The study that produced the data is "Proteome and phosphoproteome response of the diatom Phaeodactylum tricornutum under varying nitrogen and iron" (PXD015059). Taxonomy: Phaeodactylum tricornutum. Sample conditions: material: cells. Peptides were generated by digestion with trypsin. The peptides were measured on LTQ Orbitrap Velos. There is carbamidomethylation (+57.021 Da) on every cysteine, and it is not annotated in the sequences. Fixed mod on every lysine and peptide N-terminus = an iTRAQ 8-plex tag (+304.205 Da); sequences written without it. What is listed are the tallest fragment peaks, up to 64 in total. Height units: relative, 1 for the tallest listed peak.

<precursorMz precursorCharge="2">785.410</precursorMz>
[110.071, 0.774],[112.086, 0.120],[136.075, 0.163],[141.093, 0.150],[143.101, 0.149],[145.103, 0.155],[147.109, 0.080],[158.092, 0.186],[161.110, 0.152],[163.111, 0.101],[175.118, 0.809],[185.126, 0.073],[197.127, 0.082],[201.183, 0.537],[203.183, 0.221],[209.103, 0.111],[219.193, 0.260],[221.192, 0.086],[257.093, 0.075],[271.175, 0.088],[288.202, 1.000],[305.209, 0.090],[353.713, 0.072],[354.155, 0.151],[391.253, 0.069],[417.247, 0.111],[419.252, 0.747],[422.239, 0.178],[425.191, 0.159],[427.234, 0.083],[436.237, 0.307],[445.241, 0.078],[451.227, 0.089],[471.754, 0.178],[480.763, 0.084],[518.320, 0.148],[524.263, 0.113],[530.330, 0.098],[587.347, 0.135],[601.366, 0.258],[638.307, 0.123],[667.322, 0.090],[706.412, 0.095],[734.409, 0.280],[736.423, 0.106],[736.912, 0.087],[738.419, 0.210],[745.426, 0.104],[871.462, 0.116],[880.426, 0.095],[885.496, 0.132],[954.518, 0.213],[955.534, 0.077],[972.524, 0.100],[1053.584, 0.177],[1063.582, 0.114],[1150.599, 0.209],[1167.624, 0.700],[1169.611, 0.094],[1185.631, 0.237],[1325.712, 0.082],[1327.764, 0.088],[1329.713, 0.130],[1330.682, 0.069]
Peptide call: NVS(ph)FHAIEIR
Match confidence: very high
Molecular formula: C60[13C]7H109N19[15N]O21P
Matched intensity: 55%
From protein: Uncharacterized protein (PTTT1_LOCUS31505, A0A8J9T8Y1)
Residues: 80-89
Measured neutral mass: 1568.805 Da
Marked peaks: y2 at 288.202, y1 at 175.118, imm H at 110.071, b1 at 419.252, b5-H3PO4++ at 436.237, b4-H3PO4 at 734.409, y5 at 601.366, y8-H3PO4 at 954.518, y6 at 738.419, y1-NH3 at 158.092, b6-H3PO4++ at 471.754, y9-H3PO4 at 1053.584, b2 at 518.320, b3-H3PO4 at 587.347, y7 at 885.496, imm R-NH3 at 112.086, b5-H3PO4 at 871.462, y3 at 417.247, internal HA at 209.103, precursor-H3PO4++ at 736.423, y4 at 530.330, tag ion at 305.209, b3-H2O at 667.322, internal HAIE at 451.227, y2-NH3 at 271.175, internal AI at 185.126, a1 at 391.253